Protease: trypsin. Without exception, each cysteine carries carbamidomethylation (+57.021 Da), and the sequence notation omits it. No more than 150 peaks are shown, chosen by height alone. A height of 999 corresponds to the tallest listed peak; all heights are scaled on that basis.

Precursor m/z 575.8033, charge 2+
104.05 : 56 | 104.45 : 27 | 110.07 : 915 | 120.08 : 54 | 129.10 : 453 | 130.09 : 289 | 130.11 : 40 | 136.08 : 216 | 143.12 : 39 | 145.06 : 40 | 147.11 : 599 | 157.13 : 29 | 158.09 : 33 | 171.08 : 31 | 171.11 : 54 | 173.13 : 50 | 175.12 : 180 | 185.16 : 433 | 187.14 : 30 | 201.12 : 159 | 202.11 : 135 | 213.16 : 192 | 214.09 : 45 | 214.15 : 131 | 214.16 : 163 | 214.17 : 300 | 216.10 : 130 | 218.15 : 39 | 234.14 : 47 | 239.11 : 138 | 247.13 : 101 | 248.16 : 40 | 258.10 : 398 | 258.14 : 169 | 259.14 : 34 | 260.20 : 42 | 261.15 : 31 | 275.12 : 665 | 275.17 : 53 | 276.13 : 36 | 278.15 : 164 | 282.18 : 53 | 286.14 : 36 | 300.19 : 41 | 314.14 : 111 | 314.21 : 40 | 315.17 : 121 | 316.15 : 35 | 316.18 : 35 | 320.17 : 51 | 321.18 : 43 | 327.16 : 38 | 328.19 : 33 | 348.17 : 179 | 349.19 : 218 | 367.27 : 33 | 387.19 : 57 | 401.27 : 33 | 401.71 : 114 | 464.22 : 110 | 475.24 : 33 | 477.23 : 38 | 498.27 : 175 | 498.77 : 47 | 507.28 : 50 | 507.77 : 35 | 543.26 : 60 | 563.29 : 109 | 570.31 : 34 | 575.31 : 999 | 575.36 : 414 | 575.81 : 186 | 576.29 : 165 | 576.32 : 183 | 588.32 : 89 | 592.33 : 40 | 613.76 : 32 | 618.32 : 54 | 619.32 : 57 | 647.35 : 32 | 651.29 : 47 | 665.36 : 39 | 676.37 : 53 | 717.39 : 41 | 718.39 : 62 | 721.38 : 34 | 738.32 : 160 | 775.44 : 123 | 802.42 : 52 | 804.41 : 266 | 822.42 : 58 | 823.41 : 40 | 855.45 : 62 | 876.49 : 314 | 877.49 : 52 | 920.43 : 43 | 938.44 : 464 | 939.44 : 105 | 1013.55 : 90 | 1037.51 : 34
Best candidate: HHTVIVS[+27.9949]AMK
Reliability: very likely
Modifications: formylation on S7
Formula: C50H83N15O14S
Calculated monoisotopic mass: 1149.5965 Da
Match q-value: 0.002
Neutral mass: 1149.592 Da
Order not fixed by the main ion series: none
Annotated peaks:
147.11 y1
278.15 y2
349.19 y3
464.22 y4
563.29 y5
676.37 y6
775.44 y7
876.49 y8
1013.55 y9
507.28 y9++
275.12 b2
475.24 b4
588.32 b5
802.42 b7
401.71 b7++
129.10 y1-H2O
130.09 y1-NH3
498.27 y9-H2O++
570.31 b5-H2O
855.45 b8-H2O
247.13 a2
575.81 precursor++
173.13 TV-CO internal
185.16 VI-CO internal
201.12 TV internal
213.16 VI internal
239.11 HT internal
286.14 VS[+27.9949]A internal
314.21 TVI internal
328.19 IVS[+27.9949] internal
104.05 imm(M)
110.07 imm(H)
130.11 y1-H2O M+1
276.13 b2 M+1
498.77 y9-H2O++ M+1
507.77 y9++ M+1
877.49 y8 M+1